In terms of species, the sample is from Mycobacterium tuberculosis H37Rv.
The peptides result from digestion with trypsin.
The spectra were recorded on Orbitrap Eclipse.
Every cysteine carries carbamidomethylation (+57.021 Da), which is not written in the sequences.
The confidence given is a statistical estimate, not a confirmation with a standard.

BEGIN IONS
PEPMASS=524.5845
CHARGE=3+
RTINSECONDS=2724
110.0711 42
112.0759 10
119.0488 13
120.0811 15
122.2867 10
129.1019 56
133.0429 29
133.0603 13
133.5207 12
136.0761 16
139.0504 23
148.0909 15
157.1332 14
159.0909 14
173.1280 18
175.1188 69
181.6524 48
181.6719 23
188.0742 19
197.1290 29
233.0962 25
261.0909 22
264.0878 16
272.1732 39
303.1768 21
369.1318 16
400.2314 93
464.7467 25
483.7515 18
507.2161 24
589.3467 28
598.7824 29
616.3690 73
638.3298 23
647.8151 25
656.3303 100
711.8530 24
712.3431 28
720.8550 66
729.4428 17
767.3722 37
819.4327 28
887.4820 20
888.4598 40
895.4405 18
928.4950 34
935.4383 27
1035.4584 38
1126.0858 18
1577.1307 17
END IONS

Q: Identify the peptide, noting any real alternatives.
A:
1. MEFLRDENHPQR, firm

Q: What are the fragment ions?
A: [(656.33, "y10^2"), (400.23, "y3"), (175.12, "y1"), (720.86, "y11^2"), (110.07, "immonium H"), (1035.46, "b8"), (712.34, "y11-NH3^2"), (233.10, "a2"), (647.82, "y10-NH3^2"), (711.85, "y11-H2O^2"), (261.09, "b2"), (303.18, "y2"), (120.08, "immonium F")]